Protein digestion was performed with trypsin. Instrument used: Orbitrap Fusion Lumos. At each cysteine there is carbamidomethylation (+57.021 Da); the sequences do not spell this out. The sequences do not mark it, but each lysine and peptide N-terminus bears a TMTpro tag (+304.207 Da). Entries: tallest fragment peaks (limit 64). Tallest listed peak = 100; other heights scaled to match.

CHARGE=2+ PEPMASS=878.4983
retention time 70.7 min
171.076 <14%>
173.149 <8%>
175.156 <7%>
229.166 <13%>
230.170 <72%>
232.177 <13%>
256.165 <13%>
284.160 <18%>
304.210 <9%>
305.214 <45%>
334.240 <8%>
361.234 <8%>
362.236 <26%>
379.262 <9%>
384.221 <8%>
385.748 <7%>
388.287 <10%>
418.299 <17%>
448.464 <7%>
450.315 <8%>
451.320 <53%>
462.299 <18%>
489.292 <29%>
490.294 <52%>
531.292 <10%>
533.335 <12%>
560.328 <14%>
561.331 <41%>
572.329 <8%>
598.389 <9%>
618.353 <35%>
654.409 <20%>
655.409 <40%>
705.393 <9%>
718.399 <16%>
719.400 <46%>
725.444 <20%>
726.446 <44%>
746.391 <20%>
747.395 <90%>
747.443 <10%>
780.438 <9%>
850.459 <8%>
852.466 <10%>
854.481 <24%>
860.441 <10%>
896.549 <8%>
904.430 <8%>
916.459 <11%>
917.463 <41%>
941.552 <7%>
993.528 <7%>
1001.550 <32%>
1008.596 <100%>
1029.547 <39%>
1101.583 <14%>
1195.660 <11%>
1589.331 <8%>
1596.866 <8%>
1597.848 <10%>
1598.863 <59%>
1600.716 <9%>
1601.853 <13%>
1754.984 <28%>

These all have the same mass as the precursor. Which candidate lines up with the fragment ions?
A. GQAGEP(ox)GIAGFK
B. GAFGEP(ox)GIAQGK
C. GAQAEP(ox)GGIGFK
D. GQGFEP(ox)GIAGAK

Result: A, GQAGEP(ox)GIAGFK. Matching the b and y ions to the spectrum gives 14 for A, 3 for B, 7 for C and 3 for D.

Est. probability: 0.90
Peaks accounted for:
int. P(ox)GI 284.160
intact tag 305.214
a1+ 334.240
b1+ 362.236
y1+ 451.320
a2+ 462.299
b2+ 490.294
a3+ 533.335
b3+ 561.331
y2+ 598.389
b4+ 618.353
y3+ 655.409
a5+ 719.400
y4+ 726.446
b5+ 747.395
b6+ 860.441
y6+ 896.549
b7+ 917.463
b9+ 1101.583
y9+ 1195.660